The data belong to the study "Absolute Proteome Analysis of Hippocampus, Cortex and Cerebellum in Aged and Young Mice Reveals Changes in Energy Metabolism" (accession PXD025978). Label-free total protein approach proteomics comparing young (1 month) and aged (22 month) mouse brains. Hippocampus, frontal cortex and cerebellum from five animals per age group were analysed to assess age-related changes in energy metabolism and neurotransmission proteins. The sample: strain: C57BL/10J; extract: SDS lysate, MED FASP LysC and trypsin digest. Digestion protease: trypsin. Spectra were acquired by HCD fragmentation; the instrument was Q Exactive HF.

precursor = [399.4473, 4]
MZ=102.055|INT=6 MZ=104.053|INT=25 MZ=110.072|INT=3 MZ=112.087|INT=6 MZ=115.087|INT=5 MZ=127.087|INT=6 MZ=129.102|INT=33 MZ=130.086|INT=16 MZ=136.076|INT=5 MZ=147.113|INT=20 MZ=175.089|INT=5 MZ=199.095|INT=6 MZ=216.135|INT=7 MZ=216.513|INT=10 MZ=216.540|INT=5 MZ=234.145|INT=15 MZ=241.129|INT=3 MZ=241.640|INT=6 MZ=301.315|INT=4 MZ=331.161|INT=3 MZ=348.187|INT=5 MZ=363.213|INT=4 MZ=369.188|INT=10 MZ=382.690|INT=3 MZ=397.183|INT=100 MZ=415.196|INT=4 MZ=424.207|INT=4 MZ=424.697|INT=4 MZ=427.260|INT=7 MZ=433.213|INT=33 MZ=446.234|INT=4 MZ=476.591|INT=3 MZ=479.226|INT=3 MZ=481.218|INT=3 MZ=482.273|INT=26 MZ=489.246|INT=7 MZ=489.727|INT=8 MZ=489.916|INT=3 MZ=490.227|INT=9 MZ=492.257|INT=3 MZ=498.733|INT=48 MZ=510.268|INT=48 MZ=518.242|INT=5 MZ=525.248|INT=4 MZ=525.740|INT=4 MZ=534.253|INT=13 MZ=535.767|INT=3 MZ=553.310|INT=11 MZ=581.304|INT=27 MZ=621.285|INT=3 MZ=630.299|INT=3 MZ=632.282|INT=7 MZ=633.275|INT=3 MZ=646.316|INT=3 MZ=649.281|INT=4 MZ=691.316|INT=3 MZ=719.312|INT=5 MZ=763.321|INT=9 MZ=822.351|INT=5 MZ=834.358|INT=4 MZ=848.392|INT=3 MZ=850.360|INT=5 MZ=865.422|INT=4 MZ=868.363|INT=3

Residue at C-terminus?
K = lysine.

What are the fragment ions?
- 147.113: y1 +K
- 234.145: y2 +S
- 348.187: y3 +N
- 479.226: y4 +M
- 382.690: y6 2+ +RE
- 865.422: y7 +T
- 433.213: y7 2+
- 498.733: y8 2+ +M
- 534.253: y9 2+ +A
- 446.234: y11 3+ +RL
- 489.246: y12 3+ +E
- 415.196: b3 +EER
- 129.102: y1-H2O
- 130.086: y1-NH3
- 216.135: y2-H2O
- 331.161: y3-NH3
- 848.392: y7-NH3
- 424.207: y7-H2O 2+
- 424.697: y7-NH3 2+
- 489.727: y8-H2O 2+
- 525.248: y9-H2O 2+
- 525.740: y9-NH3 2+
- 397.183: b3-H2O
- 199.095: b3-H2O 2+
- 510.268: b4-H2O
- 581.304: b5-H2O
- 102.055: a1
- 518.242: internal MTRE
- 104.053: Imm-M
- 112.087: Imm-R-NH3
- 490.227: y8-H2O 2+ 13C

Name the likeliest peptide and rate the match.
EERLAMTREMNSK (almost certain)

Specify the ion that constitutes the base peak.
m/z 397.183 is assigned as b3-H2O, that is, the first 3 residues (EER), charge 1+ after loss of water.

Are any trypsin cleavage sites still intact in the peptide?
2 found, after R3 and R8.

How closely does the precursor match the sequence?
From the calculated m/z, 399.4474, an error of -0.1 ppm follows.